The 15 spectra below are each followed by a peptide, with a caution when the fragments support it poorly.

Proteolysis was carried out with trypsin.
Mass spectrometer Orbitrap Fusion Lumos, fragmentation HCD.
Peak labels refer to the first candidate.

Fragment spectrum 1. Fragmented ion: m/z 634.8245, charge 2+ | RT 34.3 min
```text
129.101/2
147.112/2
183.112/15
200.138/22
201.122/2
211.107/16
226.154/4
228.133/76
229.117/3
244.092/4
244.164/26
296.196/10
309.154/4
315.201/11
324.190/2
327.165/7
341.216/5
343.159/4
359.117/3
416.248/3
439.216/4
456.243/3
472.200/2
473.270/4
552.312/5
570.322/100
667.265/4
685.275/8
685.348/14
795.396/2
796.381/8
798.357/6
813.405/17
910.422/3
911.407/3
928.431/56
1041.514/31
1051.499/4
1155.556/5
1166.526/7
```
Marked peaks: 147.112 = y1; 244.164 = y2; 315.201 = y3; 416.248 = y4; 473.270 = y5; 570.322 = y6; 685.348 = y7; 813.405 = y8; 928.431 = y9; 1041.514 = y10; 1155.556 = y11; 228.133 = b2; 341.216 = b3; 456.243 = b4; 796.381 = b7; 129.101 = y1-18; 226.154 = y2-18; 552.312 = y6-18; 795.396 = y8-18; 910.422 = y9-18; 911.407 = y9-17; 211.107 = b2-17; 324.190 = b3-17; 439.216 = b4-17; 200.138 = a2; 201.122 = int(ID-28); 229.117 = int(ID); 244.092 = int(DQ); 327.165 = int(PGTA); 343.159 = int(NID); 359.117 = int(DQN[Deamidated]); 472.200 = int(IDQN[Deamidated])
Assignment: LNIDQN[Deamidated]PGTAPK [firm]
Modifications: deamidation on N6
Chemical formula: C54H89N15O20
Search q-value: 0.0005
Residues the ladder does not order: none

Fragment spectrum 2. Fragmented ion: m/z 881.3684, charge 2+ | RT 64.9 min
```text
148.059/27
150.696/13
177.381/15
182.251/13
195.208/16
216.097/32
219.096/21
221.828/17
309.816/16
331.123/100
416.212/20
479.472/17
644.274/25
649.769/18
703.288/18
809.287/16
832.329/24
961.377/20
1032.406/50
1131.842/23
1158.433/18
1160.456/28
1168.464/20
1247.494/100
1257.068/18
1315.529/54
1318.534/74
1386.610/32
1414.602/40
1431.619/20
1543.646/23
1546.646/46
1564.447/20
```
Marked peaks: 148.059 = y1; 219.096 = y2; 832.329 = y7; 961.377 = y8; 1032.406 = y9; 1160.456 = y10; 1247.494 = y11; 1318.534 = y12; 1431.619 = y13; 1546.646 = y14; 216.097 = b2; 331.123 = b3; 1168.464 = b11; 1315.529 = b12; 1414.602 = b13; 1543.646 = b14; 1386.610 = a13
Assignment: SQDLASQAEESFVEAE and a sodium ion in place of a proton (+21.982 Da), position not fixed by the fragments [good]

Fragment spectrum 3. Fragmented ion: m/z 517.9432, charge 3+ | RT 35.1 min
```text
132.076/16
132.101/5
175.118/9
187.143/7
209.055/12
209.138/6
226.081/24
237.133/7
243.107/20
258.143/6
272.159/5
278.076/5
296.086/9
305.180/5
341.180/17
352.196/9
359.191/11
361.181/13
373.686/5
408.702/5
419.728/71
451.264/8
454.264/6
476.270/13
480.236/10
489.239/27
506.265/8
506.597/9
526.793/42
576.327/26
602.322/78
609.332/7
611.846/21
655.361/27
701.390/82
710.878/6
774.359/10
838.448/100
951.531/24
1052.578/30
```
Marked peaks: 175.118 = y1; 361.181 = y3; 489.239 = y4; 602.322 = y5; 701.390 = y6; 838.448 = y7; 419.728 = y7^2+; 951.531 = y8; 476.270 = y8^2+; 1052.578 = y9; 526.793 = y9^2+; 576.327 = y10^2+; 611.846 = y11^2+; 655.361 = y12^2+; 243.107 = b2; 710.878 = y13-17^2+; 226.081 = b2-17; 209.138 = int(HV-28); 237.133 = int(HV); 258.143 = int(SAV); 272.159 = int(AVT); 352.196 = int(TIH); 359.191 = int(SAVT); 451.264 = int(VTIH)
Assignment: NQSAVTIHVLQGER [firm]
Modifications: none
Chemical formula: C65H110N22O22
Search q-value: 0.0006
Residues the ladder does not order: N1-Q2, G12-E13

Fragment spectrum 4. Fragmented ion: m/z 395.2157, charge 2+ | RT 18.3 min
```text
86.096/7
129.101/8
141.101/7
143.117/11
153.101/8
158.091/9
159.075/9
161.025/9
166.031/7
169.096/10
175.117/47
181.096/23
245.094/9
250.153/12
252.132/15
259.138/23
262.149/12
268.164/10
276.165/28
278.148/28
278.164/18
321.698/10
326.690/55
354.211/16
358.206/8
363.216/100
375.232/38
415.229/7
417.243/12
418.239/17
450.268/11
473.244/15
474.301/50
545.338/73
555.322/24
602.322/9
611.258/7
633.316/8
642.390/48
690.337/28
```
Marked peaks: 175.117 = y1; 262.149 = y2; 375.232 = y3; 474.301 = y4; 545.338 = y5; 642.390 = y6; 321.698 = y6^2+; 245.094 = b2; 158.091 = y1-17; 358.206 = y3-17; 181.096 = b2-64; 252.132 = b3-64; 363.216 = prec-64^2+; 268.164 = int(PAV); 86.096 = imm L/I
Assignment: M[Oxidation]PAVISR [firm]
Modifications: oxidation on M1
Chemical formula: C33H60N10O10S
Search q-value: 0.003
Residues the ladder does not order: none

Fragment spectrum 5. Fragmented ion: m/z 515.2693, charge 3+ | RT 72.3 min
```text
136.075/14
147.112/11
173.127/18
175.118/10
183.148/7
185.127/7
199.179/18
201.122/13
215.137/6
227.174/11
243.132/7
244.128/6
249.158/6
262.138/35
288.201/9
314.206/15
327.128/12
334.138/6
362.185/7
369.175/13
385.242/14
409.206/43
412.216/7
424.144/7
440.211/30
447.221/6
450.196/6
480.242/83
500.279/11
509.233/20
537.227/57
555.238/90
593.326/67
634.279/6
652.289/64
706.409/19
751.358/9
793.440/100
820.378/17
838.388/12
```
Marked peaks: 147.112 = y1; 262.138 = y2; 409.206 = y3; 480.242 = y4; 593.326 = y5; 706.409 = y6; 793.440 = y7; 327.128 = b4; 440.211 = b5; 555.238 = b6; 652.289 = b7; 751.358 = b8; 838.388 = b9; 244.128 = y2-18; 537.227 = b6-18; 634.279 = b7-18; 820.378 = b9-18; 412.216 = a5; 173.127 = int(SL-28); 185.127 = int(IA); 199.179 = int(LI-28); 201.122 = int(SL); 227.174 = int(LI); 314.206 = int(SLI); 334.138 = int(AFD); 385.242 = int(SLIA); 447.221 = int(IAFD)
Assignment: D[Dehydrated]ATGIDPVSLIAFDK [speculative]; else DAT[Dehydrated]GIDPVSLIAFDK [speculative]; else DATGID[Dehydrated]PVSLIAFDK [speculative]
The doubt is over which residue is modified.

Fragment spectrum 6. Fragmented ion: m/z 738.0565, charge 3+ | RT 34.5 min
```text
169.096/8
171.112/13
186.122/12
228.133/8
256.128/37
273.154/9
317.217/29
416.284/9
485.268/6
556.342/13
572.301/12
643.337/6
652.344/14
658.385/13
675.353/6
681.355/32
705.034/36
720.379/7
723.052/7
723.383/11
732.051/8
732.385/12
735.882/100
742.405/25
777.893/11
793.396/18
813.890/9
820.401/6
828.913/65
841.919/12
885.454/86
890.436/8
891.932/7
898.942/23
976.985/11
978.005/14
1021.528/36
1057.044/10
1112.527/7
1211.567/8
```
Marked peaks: 317.217 = y3; 416.284 = y4; 658.385 = y6; 735.882 = y13^2+; 793.396 = y14^2+; 828.913 = y15^2+; 885.454 = y16^2+; 978.005 = y17^2+; 652.344 = y17^3+; 1021.528 = y18^2+; 681.355 = y18^3+; 1057.044 = y19^2+; 705.034 = y19^3+; 171.112 = b2; 556.342 = b5; 742.405 = b7; 720.379 = b13^2+; 777.893 = b14^2+; 841.919 = b15^2+; 898.942 = b16^2+; 976.985 = b18^2+; 820.401 = y15-17^2+; 890.436 = b16-17^2+; 732.051 = prec-18^3+; 732.385 = prec-17^3+; 273.154 = int(SK[Carbamidomethyl]); 485.268 = int(K[Carbamidomethyl]LAD)
Assignment: VASK[Carbamidomethyl]LADLRGQNEDQNVGIK [good]
Modifications: carbamidomethylation on K4
Chemical formula: C92H158N30O33
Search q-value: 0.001
Residues the ladder does not order: L8-E13, I19-K20

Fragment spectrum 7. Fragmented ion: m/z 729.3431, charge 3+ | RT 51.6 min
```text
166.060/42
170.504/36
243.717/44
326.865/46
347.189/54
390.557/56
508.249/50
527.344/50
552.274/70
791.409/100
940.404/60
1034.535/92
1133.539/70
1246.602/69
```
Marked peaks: 347.189 = y3; 791.409 = y7; 1034.535 = y10; 1246.602 = y12; 552.274 = b5; 940.404 = b8
Assignment: EHTLALDC[Carbamidomethyl]PDGSVETLTAEK [good]
Modifications: carbamidomethylation on C8
Chemical formula: C91H148N24O36S
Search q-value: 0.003
Residues the ladder does not order: E1-A5, L6-C8, P9-D10, G11-V13, E14-T17, A18-K20

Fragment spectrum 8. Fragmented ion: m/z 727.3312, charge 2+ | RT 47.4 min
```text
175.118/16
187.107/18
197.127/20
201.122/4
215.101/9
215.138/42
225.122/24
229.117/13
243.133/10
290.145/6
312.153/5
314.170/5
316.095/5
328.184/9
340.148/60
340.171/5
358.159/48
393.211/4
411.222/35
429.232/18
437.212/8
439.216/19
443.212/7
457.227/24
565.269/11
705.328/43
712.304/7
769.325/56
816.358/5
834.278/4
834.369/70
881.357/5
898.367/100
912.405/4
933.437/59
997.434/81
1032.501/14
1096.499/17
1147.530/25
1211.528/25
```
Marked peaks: 175.118 = y1; 290.145 = y2; 437.212 = y3; 565.269 = y4; 712.304 = y5; 769.325 = y6; 898.367 = y7; 997.434 = y8; 1096.499 = y9; 1211.528 = y10; 243.133 = b2; 358.159 = b3; 457.227 = b4; 705.328 = y6-64; 834.369 = y7-64; 933.437 = y8-64; 1032.501 = y9-64; 1147.530 = y10-64; 225.122 = b2-18; 340.148 = b3-18; 439.216 = b4-18; 215.138 = a2; 429.232 = a4; 187.107 = int(DV-28); 201.122 = int(LD-28); 215.101 = int(DV); 229.117 = int(LD); 314.170 = int(DVV); 328.184 = int(LDV); 443.212 = int(DVVE)
Assignment: ELDVVEGM[Oxidation]QFDR [firm]
Modifications: oxidation on M8
Chemical formula: C61H96N16O23S
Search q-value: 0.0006
Residues the ladder does not order: E1-L2

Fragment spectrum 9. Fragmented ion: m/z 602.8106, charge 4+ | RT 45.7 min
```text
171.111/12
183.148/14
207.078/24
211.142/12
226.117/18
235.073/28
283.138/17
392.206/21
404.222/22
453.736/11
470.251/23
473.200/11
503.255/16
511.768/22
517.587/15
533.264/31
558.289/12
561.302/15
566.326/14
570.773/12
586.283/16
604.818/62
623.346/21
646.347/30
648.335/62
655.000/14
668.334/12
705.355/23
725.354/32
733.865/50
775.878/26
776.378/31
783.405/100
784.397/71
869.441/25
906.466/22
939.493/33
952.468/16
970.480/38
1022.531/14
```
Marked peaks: 404.222 = y4; 533.264 = y5; 646.347 = y6; 783.405 = y7; 392.206 = y7^2+; 939.493 = y9; 470.251 = y9^2+; 171.111 = b2; 566.326 = b6; 623.346 = b7; 226.117 = int(PQ); 283.138 = int(GPQ)
Assignment: LGIGPQGLTGNSSVM[Carbamidomethyl]GVHIESAAR [speculative]

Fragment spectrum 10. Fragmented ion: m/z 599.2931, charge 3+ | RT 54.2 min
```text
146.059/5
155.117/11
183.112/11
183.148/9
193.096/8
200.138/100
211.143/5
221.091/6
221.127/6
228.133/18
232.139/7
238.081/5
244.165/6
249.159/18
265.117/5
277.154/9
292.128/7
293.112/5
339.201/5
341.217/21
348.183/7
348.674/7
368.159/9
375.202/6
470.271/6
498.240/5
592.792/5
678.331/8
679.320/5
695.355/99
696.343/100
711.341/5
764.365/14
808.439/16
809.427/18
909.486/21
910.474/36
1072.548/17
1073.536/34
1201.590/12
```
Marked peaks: 232.139 = y2; 498.240 = y4; 696.343 = y6; 348.674 = y6^2+; 809.427 = y7; 910.474 = y8; 1073.536 = y9; 1201.590 = y10; 711.341 = y12^2+; 228.133 = b2; 375.202 = b3; 678.331 = y6-18; 679.320 = y6-17; 592.792 = y10-17^2+; 200.138 = a2; 183.148 = int(IP-28); 193.096 = int(GY-28); 211.143 = int(IP); 221.091 = int(GY); 265.117 = int(YT); 292.128 = int(YQ); 368.159 = int(FGY)
Assignment: NIFGYQYTIPTHQ[Deamidated]GR [good]
Modifications: deamidation on Q13
Chemical formula: C82H118N22O24
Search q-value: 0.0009
Residues the ladder does not order: N1-I2, G4-Y5, P10-T11, H12-Q13, G14-R15

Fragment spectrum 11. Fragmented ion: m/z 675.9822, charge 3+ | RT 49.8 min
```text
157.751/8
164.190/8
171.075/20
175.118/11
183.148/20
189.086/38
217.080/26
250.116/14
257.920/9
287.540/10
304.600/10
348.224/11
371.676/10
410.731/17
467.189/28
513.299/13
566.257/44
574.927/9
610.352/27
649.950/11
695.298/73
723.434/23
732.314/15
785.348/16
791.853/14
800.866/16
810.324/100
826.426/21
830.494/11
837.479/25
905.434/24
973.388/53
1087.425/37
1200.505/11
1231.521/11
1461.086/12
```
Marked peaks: 175.118 = y1; 467.189 = y3; 566.257 = y4; 695.298 = y5; 810.324 = y6; 973.388 = y7; 1087.425 = y8; 1200.505 = y9; 905.434 = y15^2+; 217.080 = b2; 826.426 = b8; 791.853 = y13-17^2+; 189.086 = a2; 610.352 = int(PIKGDV)
Assignment: SEPIKGDVLNYDEVM[Dioxidation]ER [good]
Modifications: dioxidation on M15
Chemical formula: C85H136N22O33S
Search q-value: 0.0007
Residues the ladder does not order: S1-E2, P3-V8, M15-E16

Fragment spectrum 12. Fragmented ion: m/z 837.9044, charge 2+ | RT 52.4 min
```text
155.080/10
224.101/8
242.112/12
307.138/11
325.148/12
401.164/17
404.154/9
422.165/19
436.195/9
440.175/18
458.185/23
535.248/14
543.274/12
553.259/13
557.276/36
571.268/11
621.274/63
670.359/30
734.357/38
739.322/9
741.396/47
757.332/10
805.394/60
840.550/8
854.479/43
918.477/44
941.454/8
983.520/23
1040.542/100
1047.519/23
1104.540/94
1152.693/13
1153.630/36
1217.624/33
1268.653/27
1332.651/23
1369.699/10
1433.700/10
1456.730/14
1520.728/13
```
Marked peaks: 436.195 = y3; 621.274 = y5; 734.357 = y6; 805.394 = y7; 918.477 = y8; 1047.519 = y9; 1104.540 = y10; 1217.624 = y11; 1332.651 = y12; 1433.700 = y13; 1520.728 = y14; 155.080 = b2; 242.112 = b3; 458.185 = b5; 571.268 = b6; 757.332 = b8; 941.454 = b10; 557.276 = y5-64; 670.359 = y6-64; 741.396 = y7-64; 854.479 = y8-64; 983.520 = y9-64; 1040.542 = y10-64; 1153.630 = y11-64; 1268.653 = y12-64; 1369.699 = y13-64; 1456.730 = y14-64; 224.101 = b3-18; 325.148 = b4-18; 440.175 = b5-18; 553.259 = b6-18; 739.322 = b8-18; 543.274 = a6; 401.164 = int(PSTD)
Assignment: GPSTDLGELALGQNM[Oxidation]R [firm]
Modifications: oxidation on M15
Chemical formula: C68H115N21O26S
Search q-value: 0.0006
Residues the ladder does not order: G1-P2, G12-Q13, N14-R16

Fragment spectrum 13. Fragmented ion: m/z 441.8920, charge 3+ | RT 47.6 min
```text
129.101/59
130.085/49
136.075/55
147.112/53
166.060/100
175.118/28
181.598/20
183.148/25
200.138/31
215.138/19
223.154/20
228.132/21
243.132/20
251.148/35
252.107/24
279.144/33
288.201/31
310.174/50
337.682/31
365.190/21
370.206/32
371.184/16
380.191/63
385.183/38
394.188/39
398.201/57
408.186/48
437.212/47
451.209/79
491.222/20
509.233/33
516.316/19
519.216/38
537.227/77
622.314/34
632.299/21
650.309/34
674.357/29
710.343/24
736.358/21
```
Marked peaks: 147.112 = y1; 310.174 = y2; 674.357 = y5; 337.682 = y5^2+; 166.060 = b1; 279.144 = b2; 408.186 = b3; 537.227 = b4; 650.309 = b5; 394.188 = b6^2+; 451.209 = b7^2+; 129.101 = y1-18; 130.085 = y1-17; 519.216 = b4-18; 632.299 = b5-18; 385.183 = b6-18^2+; 251.148 = a2; 380.191 = a3; 509.233 = a4; 622.314 = a5; 200.138 = int(NL-28); 215.138 = int(LE-28); 228.132 = int(NL); 243.132 = int(LE); 252.107 = int(HN); 365.190 = int(LHN); 136.075 = imm Y
Assignment: [Formyl]-HLEELHNLYK [tentative]; else [Formyl]-HIEELHNLYK [tentative]
Mass alone cannot separate the I and L versions.

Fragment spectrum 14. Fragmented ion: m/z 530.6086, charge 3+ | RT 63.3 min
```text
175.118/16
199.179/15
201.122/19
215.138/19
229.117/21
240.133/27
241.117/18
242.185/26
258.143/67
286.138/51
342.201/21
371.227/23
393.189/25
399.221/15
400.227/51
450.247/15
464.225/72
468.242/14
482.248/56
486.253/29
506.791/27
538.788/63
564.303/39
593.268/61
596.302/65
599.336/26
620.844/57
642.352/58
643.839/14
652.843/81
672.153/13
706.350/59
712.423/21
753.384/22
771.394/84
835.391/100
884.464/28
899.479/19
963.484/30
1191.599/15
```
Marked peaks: 175.118 = y1; 393.189 = y3; 464.225 = y4; 593.268 = y5; 706.350 = y6; 835.391 = y7; 963.484 = y8; 482.248 = y8^2+; 538.788 = y9^2+; 1191.599 = y10; 596.302 = y10^2+; 652.843 = y11^2+; 286.138 = b3; 399.221 = b4; 884.464 = b8; 400.227 = y4-64; 642.352 = y6-64; 771.394 = y7-64; 450.247 = y8-64^2+; 506.791 = y9-64^2+; 564.303 = y10-64^2+; 620.844 = y11-64^2+; 643.839 = y11-18^2+; 258.143 = a3; 371.227 = a4; 201.122 = int(ID-28); 229.117 = int(ID); 242.185 = int(LK); 342.201 = int(IID); 486.253 = int(DLKE)
Assignment: N[Deamidated]GIIDLKELEAAM[Oxidation]R [good]
Modifications: deamidation on N1 and oxidation on M13
Chemical formula: C67H116N18O24S
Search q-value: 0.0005
Residues the ladder does not order: N1-I3, A12-M13

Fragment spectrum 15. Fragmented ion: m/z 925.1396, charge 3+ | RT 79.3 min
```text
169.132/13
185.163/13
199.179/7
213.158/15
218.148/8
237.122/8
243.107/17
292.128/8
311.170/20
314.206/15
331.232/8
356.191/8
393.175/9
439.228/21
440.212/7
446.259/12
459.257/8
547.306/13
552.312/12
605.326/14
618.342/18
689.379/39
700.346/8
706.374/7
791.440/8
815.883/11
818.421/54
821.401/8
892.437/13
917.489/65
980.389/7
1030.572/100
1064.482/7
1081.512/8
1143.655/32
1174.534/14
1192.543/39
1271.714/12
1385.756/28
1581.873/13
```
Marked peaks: 218.148 = y2; 331.232 = y3; 446.259 = y4; 547.306 = y5; 618.342 = y6; 689.379 = y7; 818.421 = y8; 917.489 = y9; 1030.572 = y10; 1143.655 = y11; 1271.714 = y12; 1385.756 = y13; 1581.873 = y15; 791.440 = y15^2+; 213.158 = b2; 314.206 = b3; 605.326 = b5; 706.374 = b6; 821.401 = b7; 892.437 = b8; 1064.482 = b10; 1192.543 = b11; 459.257 = b4-18; 1174.534 = b11-18; 185.163 = a2; 243.107 = int(NQ); 292.128 = int(YQ); 311.170 = int(PVN); 356.191 = int(NQI); 393.175 = int(TYQ); 439.228 = int(QPVN); 552.312 = int(PVNQI)
Assignment: LVTYQTDAN[Deamidated]GQPVNQILVEAATDIAK [good]; else LVTYQTDANGQ[Deamidated]PVNQILVEAATDIAK [speculative]
The doubt is over which residue is modified.
Modifications: deamidation on N9
Chemical formula: C121H197N31O43
Residues the ladder does not order: L1-V2, Y4-Q5, N9-G10, P12-V13, A25-K26